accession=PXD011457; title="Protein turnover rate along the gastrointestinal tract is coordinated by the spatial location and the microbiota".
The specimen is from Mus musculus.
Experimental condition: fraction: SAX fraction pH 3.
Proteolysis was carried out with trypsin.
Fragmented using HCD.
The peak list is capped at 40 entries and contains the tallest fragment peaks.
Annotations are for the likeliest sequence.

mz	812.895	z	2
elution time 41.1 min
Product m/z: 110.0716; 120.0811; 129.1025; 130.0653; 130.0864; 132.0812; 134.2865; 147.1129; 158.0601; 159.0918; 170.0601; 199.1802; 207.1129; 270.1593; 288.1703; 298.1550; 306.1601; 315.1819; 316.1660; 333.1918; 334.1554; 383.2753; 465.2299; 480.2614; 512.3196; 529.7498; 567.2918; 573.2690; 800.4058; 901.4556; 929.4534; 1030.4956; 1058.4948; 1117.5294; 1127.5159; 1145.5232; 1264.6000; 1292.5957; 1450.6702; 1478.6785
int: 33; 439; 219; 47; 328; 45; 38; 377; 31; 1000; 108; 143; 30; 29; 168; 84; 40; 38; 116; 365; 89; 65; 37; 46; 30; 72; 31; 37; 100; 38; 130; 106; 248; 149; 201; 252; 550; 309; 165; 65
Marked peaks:
  147.1129 y1 +K
  333.1918 y2 +W
  480.2614 y3 +F
  567.2918 y4 +S
  383.2753 b3 +IIR
  512.3196 b4 +E
  800.4058 b6 +C(+57.02)Q
  929.4534 b7 +E
  465.2299 b7++
  1058.4948 b8 +E
  529.7498 b8++
  1145.5232 b9 +S
  573.2690 b9++
  1292.5957 b10 +F
  1478.6785 b11 +W
  129.1025 y1-H2O
  130.0864 y1-NH3
  315.1819 y2-H2O
  316.1660 y2-NH3
  1127.5159 b9-H2O
  199.1802 a2
  901.4556 a7
  1030.4956 a8
  1117.5294 a9
  1264.6000 a10
  1450.6702 a11
  306.1601 FW-CO internal
  334.1554 FW internal
  120.0811 imm. F
  159.0918 imm. W
Sequences that fit:
1. IIREC(+57.02)QEESFWK: confident, 99%
Elemental formula: C72H109N19O22S
Explained intensity: 90%
Backbone bonds with an ion: 8 of 11
Observed mass: 1623.775 Da
Order not fixed by the main ion series: I1-R3, C5-Q6